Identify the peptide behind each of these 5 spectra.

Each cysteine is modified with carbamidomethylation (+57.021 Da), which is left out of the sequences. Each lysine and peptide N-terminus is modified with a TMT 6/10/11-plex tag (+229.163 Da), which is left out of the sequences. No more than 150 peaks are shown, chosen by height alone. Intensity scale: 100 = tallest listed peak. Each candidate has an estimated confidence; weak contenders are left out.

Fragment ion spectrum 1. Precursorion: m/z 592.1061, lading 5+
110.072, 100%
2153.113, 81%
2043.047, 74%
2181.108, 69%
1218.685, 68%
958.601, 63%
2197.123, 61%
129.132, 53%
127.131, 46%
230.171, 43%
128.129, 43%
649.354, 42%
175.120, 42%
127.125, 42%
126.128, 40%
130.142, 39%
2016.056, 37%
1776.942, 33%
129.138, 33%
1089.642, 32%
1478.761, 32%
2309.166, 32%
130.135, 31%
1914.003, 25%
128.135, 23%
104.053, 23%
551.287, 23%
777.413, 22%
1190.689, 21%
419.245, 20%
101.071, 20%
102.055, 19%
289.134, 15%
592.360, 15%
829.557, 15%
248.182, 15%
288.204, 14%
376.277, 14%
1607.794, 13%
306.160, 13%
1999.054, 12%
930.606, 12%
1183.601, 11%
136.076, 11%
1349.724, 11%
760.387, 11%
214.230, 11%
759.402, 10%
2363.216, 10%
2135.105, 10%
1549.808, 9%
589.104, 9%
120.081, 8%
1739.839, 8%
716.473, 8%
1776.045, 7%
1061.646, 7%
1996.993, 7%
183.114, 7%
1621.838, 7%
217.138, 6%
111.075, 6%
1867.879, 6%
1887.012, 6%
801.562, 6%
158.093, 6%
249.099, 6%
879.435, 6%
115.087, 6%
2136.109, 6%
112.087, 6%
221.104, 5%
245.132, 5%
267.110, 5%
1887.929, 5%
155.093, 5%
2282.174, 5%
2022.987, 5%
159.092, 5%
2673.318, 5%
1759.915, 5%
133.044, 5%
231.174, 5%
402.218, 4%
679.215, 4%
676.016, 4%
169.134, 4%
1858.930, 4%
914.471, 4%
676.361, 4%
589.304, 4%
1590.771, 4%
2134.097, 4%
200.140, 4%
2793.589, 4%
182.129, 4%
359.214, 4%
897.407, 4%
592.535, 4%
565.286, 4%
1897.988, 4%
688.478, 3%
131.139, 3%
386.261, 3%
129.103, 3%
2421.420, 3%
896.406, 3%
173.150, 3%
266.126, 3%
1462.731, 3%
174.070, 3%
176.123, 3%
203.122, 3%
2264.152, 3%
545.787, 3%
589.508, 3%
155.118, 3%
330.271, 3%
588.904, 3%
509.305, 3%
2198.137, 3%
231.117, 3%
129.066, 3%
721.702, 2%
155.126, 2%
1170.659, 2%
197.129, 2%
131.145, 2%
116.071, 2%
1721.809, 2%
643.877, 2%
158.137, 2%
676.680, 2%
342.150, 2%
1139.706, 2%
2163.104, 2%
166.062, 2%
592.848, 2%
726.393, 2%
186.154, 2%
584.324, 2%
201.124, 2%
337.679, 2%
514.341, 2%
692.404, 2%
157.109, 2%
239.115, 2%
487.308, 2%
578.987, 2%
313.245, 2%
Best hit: EKLEMEMEAARHEHQVMLMR 99%
Identified fragments:
- 101.07: imm(Q)
- 102.06: imm(E)
- 104.05: imm(M)
- 110.07: imm(H)
- 111.08: imm(H) M+1
- 112.09: imm(R-17)
- 126.13: tag reporter
- 127.13: tag reporter
- 127.13: tag reporter
- 128.13: tag reporter
- 128.14: tag reporter
- 129.13: tag reporter
- 129.14: tag reporter
- 130.14: tag reporter
- 130.14: tag reporter
- 131.14: tag reporter
- 131.15: tag reporter
- 157.11: y1-18
- 158.09: y1-17
- 175.12: y1
- 176.12: y1 M+1
- 203.12: internal VM-28
- 217.14: internal ML-28
- 230.17: whole tag
- 231.12: internal VM
- 231.17: whole tag M+1
- 239.12: internal HE-28
- 245.13: internal ML
- 249.10: internal HE-18
- 266.13: internal HQ
- 267.11: internal HE
- 289.13: y2-17
- 306.16: y2
- 359.21: b1
- 402.22: y3-17
- 419.25: y3
- 649.35: y5
- 688.48: a2
- 716.47: b2
- 760.39: y6-17
- 777.41: y6
- 801.56: a3
- 829.56: b3
- 914.47: y7
- 930.61: a4
- 958.60: b4
- 1061.65: a5
- 1089.64: b5
- 1190.69: a6
- 1218.69: b6
- 1349.72: b7
- 1478.76: b8
- 1549.81: b9
- 1590.77: y13-17
- 1607.79: y13
- 1721.81: y14-17
- 1759.92: b11-17
- 1776.94: b11
- 1867.88: y15
- 1914.00: b12
- 2043.05: b13

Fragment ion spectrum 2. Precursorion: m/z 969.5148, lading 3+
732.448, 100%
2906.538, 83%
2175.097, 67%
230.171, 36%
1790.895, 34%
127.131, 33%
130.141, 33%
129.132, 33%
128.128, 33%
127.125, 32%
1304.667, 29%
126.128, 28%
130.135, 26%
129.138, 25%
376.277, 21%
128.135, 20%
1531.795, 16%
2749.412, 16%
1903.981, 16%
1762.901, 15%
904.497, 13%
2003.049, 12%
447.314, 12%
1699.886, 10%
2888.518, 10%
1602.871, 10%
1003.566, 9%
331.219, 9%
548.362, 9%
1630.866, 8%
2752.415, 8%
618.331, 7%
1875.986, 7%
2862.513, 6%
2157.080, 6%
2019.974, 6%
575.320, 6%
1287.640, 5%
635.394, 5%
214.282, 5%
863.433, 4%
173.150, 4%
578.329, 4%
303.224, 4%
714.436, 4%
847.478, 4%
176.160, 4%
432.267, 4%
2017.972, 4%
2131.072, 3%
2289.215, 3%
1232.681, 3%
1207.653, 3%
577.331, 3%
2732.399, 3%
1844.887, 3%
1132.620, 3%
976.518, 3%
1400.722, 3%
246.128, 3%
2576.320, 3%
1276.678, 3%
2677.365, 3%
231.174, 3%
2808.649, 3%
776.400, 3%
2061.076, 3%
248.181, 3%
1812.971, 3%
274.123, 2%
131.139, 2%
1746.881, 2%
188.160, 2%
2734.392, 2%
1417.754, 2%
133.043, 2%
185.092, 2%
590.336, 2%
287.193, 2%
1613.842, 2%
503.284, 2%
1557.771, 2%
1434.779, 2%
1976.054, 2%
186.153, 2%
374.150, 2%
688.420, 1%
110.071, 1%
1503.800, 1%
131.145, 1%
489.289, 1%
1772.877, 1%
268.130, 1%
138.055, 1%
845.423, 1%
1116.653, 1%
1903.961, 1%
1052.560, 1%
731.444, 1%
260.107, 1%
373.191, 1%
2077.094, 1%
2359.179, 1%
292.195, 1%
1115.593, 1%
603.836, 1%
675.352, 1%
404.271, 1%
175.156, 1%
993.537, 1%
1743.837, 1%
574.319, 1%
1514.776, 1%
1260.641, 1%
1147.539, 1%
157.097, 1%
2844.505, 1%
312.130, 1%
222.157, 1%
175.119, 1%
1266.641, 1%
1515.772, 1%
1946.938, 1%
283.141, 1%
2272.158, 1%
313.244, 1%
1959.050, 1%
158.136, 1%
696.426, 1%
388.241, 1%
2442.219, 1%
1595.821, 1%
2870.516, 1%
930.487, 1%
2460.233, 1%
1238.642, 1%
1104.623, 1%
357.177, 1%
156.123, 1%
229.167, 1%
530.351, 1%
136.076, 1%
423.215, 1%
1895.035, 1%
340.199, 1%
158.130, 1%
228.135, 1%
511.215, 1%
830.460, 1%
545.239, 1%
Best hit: TTGEGTSLRGDINVCIVGDPSTAK 99%
Identified fragments:
- 126.13: tag reporter
- 127.13: tag reporter
- 127.13: tag reporter
- 128.13: tag reporter
- 128.14: tag reporter
- 129.13: tag reporter
- 129.14: tag reporter
- 130.14: tag reporter
- 130.14: tag reporter
- 131.14: tag reporter
- 131.15: tag reporter
- 133.04: imm(C(cam))
- 157.10: internal VG
- 185.09: internal PS
- 228.14: internal IN
- 230.17: whole tag
- 231.17: whole tag M+1
- 246.13: internal CI-28
- 260.11: internal VC
- 274.12: internal CI
- 303.22: a1
- 331.22: b1
- 357.18: internal PSTA
- 373.19: internal VCI
- 374.15: internal NVC
- 376.28: y1
- 404.27: a2
- 432.27: b2
- 447.31: y2
- 489.29: b3
- 530.35: y3-18
- 548.36: y3
- 590.34: a4
- 618.33: b4
- 635.39: y4
- 675.35: b5
- 714.44: y5-18
- 732.45: y5
- 776.40: b6
- 845.42: b7-18
- 847.48: y6
- 863.43: b7
- 904.50: y7
- 976.52: b8
- 1003.57: y8
- 1104.62: a9
- 1115.59: b9-17
- 1116.65: y9
- 1132.62: b9
- 1276.68: y10
- 1287.64: b11-17
- 1304.67: b11
- 1400.72: b12-17
- 1417.75: b12
- 1503.80: a13
- 1514.78: b13-17
- 1515.77: b13-17 M+1
- 1531.80: b13
- 1602.87: y13
- 1613.84: b14-17
- 1630.87: b14
- 1699.89: y14-18
- 1762.90: a15
- 1772.88: b15-18
- 1790.90: b15
- 1875.99: a16
- 1903.98: b16
- 2003.05: b17
- 2157.08: b19-18
- 2175.10: b19
- 2272.16: b20
- 2289.22: y20
- 2359.18: b21
- 2442.22: b22-18
- 2460.23: b22
- 2576.32: y23
- 2906.54: precursor

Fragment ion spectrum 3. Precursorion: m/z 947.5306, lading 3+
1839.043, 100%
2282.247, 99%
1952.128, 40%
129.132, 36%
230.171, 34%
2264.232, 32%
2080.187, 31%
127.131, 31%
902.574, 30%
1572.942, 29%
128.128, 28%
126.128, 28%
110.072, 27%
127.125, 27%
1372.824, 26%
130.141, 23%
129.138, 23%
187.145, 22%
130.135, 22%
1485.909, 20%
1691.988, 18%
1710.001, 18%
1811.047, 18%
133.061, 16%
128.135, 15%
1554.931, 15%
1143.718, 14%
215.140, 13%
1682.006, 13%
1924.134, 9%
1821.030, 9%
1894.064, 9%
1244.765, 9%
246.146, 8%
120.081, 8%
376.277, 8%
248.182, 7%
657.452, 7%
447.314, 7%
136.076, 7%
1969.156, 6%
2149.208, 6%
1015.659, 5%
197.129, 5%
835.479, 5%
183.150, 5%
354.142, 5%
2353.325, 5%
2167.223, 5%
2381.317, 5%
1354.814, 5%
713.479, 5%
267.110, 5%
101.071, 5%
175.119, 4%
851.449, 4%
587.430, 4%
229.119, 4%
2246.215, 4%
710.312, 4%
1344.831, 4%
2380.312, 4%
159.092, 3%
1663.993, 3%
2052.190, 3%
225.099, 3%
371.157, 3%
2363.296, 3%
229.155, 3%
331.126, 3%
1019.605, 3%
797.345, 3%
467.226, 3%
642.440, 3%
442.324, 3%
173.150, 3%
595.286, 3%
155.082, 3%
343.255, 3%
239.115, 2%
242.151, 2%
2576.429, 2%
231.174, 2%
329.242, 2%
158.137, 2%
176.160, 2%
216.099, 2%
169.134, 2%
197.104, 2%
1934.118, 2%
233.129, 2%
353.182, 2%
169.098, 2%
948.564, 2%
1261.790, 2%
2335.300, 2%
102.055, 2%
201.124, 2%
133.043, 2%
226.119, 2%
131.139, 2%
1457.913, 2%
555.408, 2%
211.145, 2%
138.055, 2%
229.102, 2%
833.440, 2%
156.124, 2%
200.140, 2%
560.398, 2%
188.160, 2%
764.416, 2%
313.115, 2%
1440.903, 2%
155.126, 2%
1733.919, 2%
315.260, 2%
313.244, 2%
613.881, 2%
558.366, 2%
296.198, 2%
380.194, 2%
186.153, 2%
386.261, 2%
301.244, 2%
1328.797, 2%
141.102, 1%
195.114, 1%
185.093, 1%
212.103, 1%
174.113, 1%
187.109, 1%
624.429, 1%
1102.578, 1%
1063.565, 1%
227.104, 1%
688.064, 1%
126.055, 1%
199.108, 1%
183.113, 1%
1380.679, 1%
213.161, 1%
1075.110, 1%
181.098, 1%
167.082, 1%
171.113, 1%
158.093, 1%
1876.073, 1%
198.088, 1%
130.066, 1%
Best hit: KLSDLQTQLSHEIQSDVLTIN 99%
Identified fragments:
- 101.07: imm(Q)
- 102.06: imm(E)
- 110.07: imm(H)
- 126.13: tag reporter
- 127.13: tag reporter
- 127.13: tag reporter
- 128.13: tag reporter
- 128.14: tag reporter
- 129.13: tag reporter
- 129.14: tag reporter
- 130.14: tag reporter
- 130.14: tag reporter
- 131.14: tag reporter
- 133.06: y1
- 183.11: internal LS-18
- 187.15: internal LT-28
- 197.10: internal SH-28
- 197.13: internal LT-18
- 198.09: internal QS-18
- 201.12: internal LS
- 213.16: internal VL
- 215.14: internal LT
- 216.10: internal QS
- 225.10: internal SH
- 229.12: y2-17
- 230.17: whole tag
- 231.17: whole tag M+1
- 239.12: internal HE-28
- 242.15: internal LQ
- 246.15: y2
- 267.11: internal HE
- 313.12: internal QSD-18
- 331.13: internal QSD
- 354.14: internal SHE
- 380.19: internal HEI
- 467.23: internal LSHE
- 587.43: b1
- 613.88: b7-18(2+)
- 902.57: b4
- 1015.66: b5
- 1075.11: b15-18(2+)
- 1143.72: b6
- 1244.77: b7
- 1344.83: a8
- 1354.81: b8-18
- 1372.82: b8
- 1457.91: a9
- 1485.91: b9
- 1554.93: b10-18
- 1572.94: b10
- 1682.01: a11
- 1691.99: b11-18
- 1710.00: b11
- 1811.05: a12
- 1821.03: b12-18
- 1839.04: b12
- 1924.13: a13
- 1934.12: b13-18
- 1952.13: b13
- 2052.19: a14
- 2080.19: b14
- 2149.21: b15-18
- 2167.22: b15
- 2264.23: b16-18
- 2282.25: b16
- 2363.30: b17-18

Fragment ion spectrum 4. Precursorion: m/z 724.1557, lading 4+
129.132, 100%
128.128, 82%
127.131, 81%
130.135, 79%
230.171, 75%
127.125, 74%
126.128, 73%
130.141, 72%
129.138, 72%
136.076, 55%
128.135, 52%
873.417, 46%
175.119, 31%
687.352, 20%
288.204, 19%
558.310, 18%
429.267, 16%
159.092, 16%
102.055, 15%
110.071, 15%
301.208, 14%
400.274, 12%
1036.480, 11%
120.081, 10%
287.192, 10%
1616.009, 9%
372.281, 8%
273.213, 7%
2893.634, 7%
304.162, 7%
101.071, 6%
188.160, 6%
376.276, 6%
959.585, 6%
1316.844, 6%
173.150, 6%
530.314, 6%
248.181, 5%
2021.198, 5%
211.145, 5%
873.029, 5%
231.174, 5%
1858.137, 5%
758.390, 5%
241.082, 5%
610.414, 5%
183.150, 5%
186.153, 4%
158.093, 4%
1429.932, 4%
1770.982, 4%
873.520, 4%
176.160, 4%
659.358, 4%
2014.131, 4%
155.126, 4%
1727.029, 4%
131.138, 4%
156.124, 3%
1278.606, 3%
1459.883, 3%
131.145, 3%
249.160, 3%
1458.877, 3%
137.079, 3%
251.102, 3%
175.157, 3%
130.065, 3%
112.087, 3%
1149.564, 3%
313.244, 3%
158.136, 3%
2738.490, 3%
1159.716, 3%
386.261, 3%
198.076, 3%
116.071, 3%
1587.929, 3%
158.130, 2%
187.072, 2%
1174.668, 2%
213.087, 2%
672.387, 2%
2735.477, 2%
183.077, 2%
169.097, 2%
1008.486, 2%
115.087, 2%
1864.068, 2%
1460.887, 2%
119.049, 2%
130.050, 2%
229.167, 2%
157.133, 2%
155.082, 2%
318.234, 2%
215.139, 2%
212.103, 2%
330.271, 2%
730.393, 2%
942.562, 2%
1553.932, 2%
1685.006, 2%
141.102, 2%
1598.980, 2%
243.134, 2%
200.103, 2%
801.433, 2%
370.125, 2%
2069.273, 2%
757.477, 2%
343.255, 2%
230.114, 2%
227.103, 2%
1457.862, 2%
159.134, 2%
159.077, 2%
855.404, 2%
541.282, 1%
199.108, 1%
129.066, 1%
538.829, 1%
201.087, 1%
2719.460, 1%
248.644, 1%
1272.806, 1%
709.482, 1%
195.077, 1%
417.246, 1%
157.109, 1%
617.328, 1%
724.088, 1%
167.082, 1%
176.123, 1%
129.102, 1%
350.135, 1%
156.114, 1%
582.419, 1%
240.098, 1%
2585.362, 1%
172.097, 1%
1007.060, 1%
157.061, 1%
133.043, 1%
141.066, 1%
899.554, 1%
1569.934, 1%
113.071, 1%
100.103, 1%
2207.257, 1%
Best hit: AQEEADYIEWLKGQKEIR 99%
Identified fragments:
- 101.07: imm(Q)
- 102.06: imm(E)
- 112.09: imm(R-17)
- 126.13: tag reporter
- 127.13: tag reporter
- 127.13: tag reporter
- 128.13: tag reporter
- 128.14: tag reporter
- 129.13: tag reporter
- 129.14: tag reporter
- 130.14: tag reporter
- 130.14: tag reporter
- 131.14: tag reporter
- 131.15: tag reporter
- 136.08: imm(Y)
- 137.08: imm(Y) M+1
- 157.11: y1-18
- 158.09: y1-17
- 159.08: internal AD-28
- 159.09: imm(W)
- 175.12: y1
- 176.12: y1 M+1
- 183.08: internal EA-18
- 187.07: internal AD
- 201.09: internal EA
- 215.14: internal IE-28
- 230.17: whole tag
- 231.17: whole tag M+1
- 243.13: internal IE
- 273.21: a1
- 288.20: y2
- 301.21: b1
- 350.14: internal ADY
- 417.25: y3
- 429.27: b2
- 530.31: a3
- 541.28: b3-17
- 558.31: b3
- 659.36: a4
- 672.39: internal GQKE
- 687.35: b4
- 730.39: a5
- 757.48: y4-17
- 758.39: b5
- 855.40: b6-18
- 873.03: y10(2+)
- 873.42: b6
- 942.56: y6-17
- 959.59: y6
- 1008.49: a7
- 1036.48: b7
- 1149.56: b8
- 1278.61: b9
- 1316.84: y7
- 1429.93: y8
- 1598.98: y9-17
- 1616.01: y9
- 1727.03: y10-18
- 1858.14: y11
- 2021.20: y12
- 2207.26: y14

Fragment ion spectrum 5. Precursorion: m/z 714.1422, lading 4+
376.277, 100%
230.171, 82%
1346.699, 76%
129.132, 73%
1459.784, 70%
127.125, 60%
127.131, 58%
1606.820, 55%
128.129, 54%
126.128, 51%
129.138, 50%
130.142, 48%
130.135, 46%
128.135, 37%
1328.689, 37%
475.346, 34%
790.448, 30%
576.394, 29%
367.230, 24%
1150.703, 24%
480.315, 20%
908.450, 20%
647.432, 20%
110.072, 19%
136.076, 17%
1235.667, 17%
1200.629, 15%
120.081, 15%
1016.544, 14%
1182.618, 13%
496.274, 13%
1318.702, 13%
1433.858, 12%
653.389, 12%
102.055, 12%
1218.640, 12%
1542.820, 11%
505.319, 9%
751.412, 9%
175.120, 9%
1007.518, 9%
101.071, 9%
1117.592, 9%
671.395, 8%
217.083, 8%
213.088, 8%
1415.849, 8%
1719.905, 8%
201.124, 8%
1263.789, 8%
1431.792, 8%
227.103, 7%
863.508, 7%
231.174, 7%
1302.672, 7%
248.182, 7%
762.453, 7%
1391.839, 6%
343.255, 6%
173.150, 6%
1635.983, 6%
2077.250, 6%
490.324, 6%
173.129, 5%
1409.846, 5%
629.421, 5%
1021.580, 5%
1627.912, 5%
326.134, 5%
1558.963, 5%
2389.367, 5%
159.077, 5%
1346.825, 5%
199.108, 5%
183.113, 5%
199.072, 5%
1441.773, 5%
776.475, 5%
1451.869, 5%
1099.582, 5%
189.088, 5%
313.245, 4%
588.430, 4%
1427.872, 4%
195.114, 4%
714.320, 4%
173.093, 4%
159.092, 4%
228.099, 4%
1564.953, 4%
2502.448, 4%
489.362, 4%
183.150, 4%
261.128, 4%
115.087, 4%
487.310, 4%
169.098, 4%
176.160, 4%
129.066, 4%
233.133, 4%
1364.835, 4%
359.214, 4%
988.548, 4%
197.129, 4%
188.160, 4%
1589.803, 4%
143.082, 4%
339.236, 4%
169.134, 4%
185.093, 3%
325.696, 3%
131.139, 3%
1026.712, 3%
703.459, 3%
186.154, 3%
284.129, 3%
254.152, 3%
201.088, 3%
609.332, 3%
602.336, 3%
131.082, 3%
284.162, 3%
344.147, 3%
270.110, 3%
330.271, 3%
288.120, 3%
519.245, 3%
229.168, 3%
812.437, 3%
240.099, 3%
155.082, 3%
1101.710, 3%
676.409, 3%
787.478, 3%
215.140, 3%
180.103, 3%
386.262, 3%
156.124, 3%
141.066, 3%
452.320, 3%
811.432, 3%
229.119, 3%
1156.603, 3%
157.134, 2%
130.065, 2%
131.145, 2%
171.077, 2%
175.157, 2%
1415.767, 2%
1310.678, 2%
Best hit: IFYHPETTQLM[+15.9949]ILSASEATVK 99%
Identified fragments:
- 101.07: imm(Q)
- 102.06: imm(E)
- 110.07: imm(H)
- 120.08: imm(F)
- 126.13: tag reporter
- 127.13: tag reporter
- 127.13: tag reporter
- 128.13: tag reporter
- 128.14: tag reporter
- 129.13: tag reporter
- 129.14: tag reporter
- 130.14: tag reporter
- 130.14: tag reporter
- 131.08: internal SA-28
- 131.14: tag reporter
- 131.15: tag reporter
- 136.08: imm(Y)
- 141.07: internal SA-18
- 155.08: internal AT-18
- 159.08: internal SA
- 173.09: internal AT
- 173.13: internal LS-28
- 183.11: internal LS-18
- 189.09: internal SE-28
- 199.07: internal SE-18
- 199.11: internal PE-28
- 201.09: internal EA
- 201.12: internal LS
- 217.08: internal SE
- 227.10: internal PE
- 230.17: whole tag
- 231.17: whole tag M+1
- 233.13: internal LM[+15.9949]-28
- 261.13: internal LM[+15.9949]
- 270.11: internal ASE-18
- 288.12: internal ASE
- 343.26: b1
- 376.28: y1
- 475.35: y2
- 490.32: b2
- 576.39: y3
- 629.42: y4-18
- 647.43: y4
- 653.39: b3
- 762.45: a4
- 776.48: y5
- 790.45: b4
- 863.51: y6
- 988.55: a6
- 1016.54: b6
- 1021.58: y8
- 1099.58: b7-18
- 1117.59: b7
- 1182.62: y19(2+)
- 1200.63: b8-18
- 1218.64: b8
- 1318.70: a9
- 1328.69: b9-18
- 1346.70: b9
- 1431.79: a10
- 1441.77: b10-18
- 1459.78: b10
- 1542.82: b11-64
- 1589.80: b11-17
- 1606.82: b11
- 1719.91: b12

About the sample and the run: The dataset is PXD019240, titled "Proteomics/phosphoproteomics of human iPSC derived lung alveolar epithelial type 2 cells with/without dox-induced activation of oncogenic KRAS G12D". The material is from Homo sapiens. The proteins underwent trypsin digestion. Acquired on Q Exactive HF-X. Processing: isotope clusters collapsed and converted to charge 1; other peaks left as measured.